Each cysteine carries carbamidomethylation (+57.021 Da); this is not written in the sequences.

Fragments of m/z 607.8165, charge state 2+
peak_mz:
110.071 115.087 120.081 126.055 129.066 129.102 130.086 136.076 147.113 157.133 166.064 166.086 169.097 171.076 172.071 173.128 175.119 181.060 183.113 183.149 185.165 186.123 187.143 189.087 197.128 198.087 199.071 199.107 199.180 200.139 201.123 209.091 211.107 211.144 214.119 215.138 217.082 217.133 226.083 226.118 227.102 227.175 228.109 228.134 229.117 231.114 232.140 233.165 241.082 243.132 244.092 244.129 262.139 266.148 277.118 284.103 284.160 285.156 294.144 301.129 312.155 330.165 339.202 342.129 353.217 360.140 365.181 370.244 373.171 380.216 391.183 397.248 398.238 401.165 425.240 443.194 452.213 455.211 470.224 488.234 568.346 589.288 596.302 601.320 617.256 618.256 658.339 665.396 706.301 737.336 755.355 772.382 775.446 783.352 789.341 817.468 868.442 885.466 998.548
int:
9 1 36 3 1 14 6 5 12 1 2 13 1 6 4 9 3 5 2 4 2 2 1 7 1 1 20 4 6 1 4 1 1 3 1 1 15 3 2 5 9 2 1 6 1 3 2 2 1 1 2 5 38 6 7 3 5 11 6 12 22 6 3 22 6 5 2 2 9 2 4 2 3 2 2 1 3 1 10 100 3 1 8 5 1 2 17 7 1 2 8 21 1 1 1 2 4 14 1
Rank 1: ESILNGLPEDK
Probability correct: 0.99
PTMs: none
Formula: C52H87N13O20
Theoretical neutral mass: 1213.6190 Da
Mass error: -0.5 ppm
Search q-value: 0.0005
Neutral mass: 1213.618 Da
Assignments: [(488.23, "y(4)"), (262.14, "y(2)"), (312.16, "b(3)-H2O"), (342.13, "int(PED)"), (772.38, "y(7)"), (199.07, "b(2)-H2O"), (658.34, "y(6)"), (217.08, "b(2)"), (885.47, "y(8)"), (129.10, "y(1)-H2O"), (147.11, "y(1)"), (285.16, "int(LNG)"), (470.22, "y(4)-H2O"), (173.13, "int(SI-CO)"), (373.17, "y(3)-H2O"), (227.10, "int(PE)"), (755.36, "y(7)-NH3"), (596.30, "b(6)-H2O"), (189.09, "a(2)"), (199.18, "int(IL-CO)"), (228.13, "int(LN)"), (330.17, "b(3)"), (130.09, "y(1)-NH3"), (244.13, "y(2)-H2O"), (601.32, "y(5)"), (199.11, "int(PE-CO)"), (183.15, "int(LP-CO)"), (201.12, "int(SI)"), (868.44, "y(8)-NH3"), (391.18, "y(3)"), (172.07, "int(NG)"), (211.14, "int(LP)"), (398.24, "int(ILNG)"), (227.18, "int(IL)"), (425.24, "b(4)-H2O"), (183.11, "int(SI-H2O)"), (209.09, "int(PE-H2O)"), (998.55, "y(9)"), (455.21, "int(LPED)"), (200.14, "int(LN-CO)")]

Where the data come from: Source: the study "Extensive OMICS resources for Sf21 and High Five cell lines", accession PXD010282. Species listed for the study: Spodoptera frugiperda and Trichoplusia ni. Experimental condition: strain: Sf21; material: cells; extract: tryptic peptides, high pH reversed-phase prefractionated; method: MaxQuant Andromeda peak list, HCD FTMS. Digestion of the proteins employed trypsin. These are deconvoluted peaks, so an ion of higher charge, the precursor included, can appear at its 1+ m/z.